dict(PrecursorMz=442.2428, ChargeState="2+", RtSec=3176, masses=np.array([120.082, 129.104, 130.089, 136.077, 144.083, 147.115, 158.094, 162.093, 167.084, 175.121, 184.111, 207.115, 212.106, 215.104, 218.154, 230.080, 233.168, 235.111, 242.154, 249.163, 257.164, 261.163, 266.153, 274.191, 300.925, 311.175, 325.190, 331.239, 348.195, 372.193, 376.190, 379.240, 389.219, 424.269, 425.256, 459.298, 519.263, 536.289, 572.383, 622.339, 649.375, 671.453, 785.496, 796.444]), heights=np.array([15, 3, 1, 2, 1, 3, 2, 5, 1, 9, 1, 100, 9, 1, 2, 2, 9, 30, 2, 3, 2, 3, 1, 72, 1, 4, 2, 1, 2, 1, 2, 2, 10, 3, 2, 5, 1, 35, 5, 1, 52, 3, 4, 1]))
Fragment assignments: {"175.121": "y1", "274.191": "y2", "389.219": "y3", "536.289": "y4", "649.375": "y5", "325.190": "y5 2+", "796.444": "y6", "235.111": "b2", "348.195": "b3", "158.094": "y1-NH3", "257.164": "y2-NH3", "372.193": "y3-NH3", "519.263": "y4-NH3", "207.115": "a2", "215.104": "internal DV", "233.168": "internal FI-CO", "261.163": "internal FI", "376.190": "internal IFD", "120.082": "imm. F"}
Proposed peptide: SFIFDVR
Confidence: almost certain, 99%
Chemical formula: C42H62N10O11
Calculated monoisotopic mass: 882.4600 Da
Precursor mass error: +12.5 ppm
Share of listed intensity explained: 83%
Bond coverage: 6 of 6
Protein: S41 family peptidase (RAK27_17835, A0AAW9JUJ5)
Position in protein: 257-263
Taxon: Carnobacterium maltaromaticum
Order taken from the database: none

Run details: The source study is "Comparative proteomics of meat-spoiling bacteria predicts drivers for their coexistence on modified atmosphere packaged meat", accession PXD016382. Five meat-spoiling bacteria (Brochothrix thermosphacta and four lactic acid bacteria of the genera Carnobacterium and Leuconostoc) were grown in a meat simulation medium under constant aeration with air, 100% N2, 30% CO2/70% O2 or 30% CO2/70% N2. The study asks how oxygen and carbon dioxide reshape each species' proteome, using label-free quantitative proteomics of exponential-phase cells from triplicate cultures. Conditions of this sample: material: bacterial cells; medium: meat simulation medium; time: exponential growth phase. enzyme=trypsin. Acquired on Q Exactive HF-X with HCD.